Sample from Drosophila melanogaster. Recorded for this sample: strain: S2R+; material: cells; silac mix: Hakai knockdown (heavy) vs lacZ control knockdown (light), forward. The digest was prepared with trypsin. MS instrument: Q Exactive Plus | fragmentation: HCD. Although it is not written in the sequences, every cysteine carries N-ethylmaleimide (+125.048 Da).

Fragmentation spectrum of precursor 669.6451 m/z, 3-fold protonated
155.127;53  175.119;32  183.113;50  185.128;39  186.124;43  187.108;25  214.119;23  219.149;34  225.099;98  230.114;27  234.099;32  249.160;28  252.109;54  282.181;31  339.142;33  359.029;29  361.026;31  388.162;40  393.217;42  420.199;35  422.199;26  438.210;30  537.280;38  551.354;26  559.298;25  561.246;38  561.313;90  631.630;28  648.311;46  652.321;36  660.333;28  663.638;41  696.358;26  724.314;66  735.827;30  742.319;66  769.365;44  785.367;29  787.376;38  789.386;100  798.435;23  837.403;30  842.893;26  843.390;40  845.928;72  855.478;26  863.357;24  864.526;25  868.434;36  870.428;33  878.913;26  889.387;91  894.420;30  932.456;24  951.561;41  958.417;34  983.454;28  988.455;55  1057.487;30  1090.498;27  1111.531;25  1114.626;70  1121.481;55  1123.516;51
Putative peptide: GGHSVVYSVYDM(+15.99)HEQFK(+8.01)
Assignment confidence: 99%
Close rivals: nothing close
Modified residues: oxidation on M12 and a heavy SILAC label on K17; Chemical formula: C83[13C]6H127N21[15N]2O28S; Calculated monoisotopic mass: 2005.9084 Da; Error: +2.5 ppm; Matched intensity: 34%; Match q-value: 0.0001; Source protein: Phosphatidylinositol glycan anchor biosynthesis class T (PIG-T, Q9W3G0); Protein's organism: Drosophila melanogaster; Precursor neutral mass: 2005.913 Da
Peak labels: 155.127: y1 | 559.298: y4 | 696.358: y5 | 843.390: y6 | 422.199: y6++ | 958.417: y7 | 1121.481: y8 | 561.246: y8++ | 735.827: y11++ | 785.367: y12++ | 631.630: y15+++ | 252.109: b3 | 339.142: b4 | 438.210: b5 | 537.280: b6 | 787.376: b8 | 894.420: y7-CH4SO | 1057.487: y8-CH4SO | 234.099: b3-H2O | 420.199: b5-H2O | 769.365: b8-H2O | 868.434: b9-H2O | 648.311: p-CH4SO+++ | 663.638: p-H2O+++